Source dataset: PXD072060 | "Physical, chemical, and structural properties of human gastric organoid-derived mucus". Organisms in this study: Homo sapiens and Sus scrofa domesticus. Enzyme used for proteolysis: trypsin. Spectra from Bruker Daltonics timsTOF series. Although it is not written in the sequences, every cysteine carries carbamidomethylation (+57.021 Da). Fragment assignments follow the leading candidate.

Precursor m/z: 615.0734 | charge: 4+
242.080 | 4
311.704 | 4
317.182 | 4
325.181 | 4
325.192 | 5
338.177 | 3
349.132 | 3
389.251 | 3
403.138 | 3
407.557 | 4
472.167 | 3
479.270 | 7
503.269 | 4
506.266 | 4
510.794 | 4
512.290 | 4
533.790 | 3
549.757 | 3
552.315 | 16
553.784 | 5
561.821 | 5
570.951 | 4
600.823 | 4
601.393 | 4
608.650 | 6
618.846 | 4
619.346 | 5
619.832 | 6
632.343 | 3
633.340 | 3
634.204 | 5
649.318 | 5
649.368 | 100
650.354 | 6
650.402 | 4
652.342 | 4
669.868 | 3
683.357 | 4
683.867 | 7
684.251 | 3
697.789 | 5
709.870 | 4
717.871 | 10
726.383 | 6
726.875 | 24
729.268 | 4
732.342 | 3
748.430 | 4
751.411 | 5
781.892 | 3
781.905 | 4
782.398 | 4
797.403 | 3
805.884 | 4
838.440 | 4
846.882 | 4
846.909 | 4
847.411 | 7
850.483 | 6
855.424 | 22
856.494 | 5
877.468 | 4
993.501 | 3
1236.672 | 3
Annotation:
* 649.368 = y(5)
* 726.875 = b(14) 2+
* 855.424 = b(16) 2+
* 552.315 = y(4)
* 717.871 = b(14)-H2O 2+
* 847.411 = b(16)-NH3 2+ iso1
* 850.483 = b(8)
* 325.192 = y(5) 2+
* 751.411 = b(7)
* 503.269 = y(8) 2+
* 506.266 = b(5)-NH3
* 782.398 = b(15)-NH3 2+
* 510.794 = b(10) 2+
* 683.357 = b(13) 2+
* 846.909 = b(16)-NH3 2+
* 748.430 = y(6)
* 877.468 = y(7)
* 338.177 = b(3)
* 781.892 = b(15)-H2O 2+
* 389.251 = y(3)
* 1236.672 = b(12)
* 632.343 = y(5)-NH3
Sequences that fit:
* LSHGKVEVIGTDESQEVPYTIR (99%)
Modifications: none
Error: +4.0 ppm
Bonds covered: 12 of 21
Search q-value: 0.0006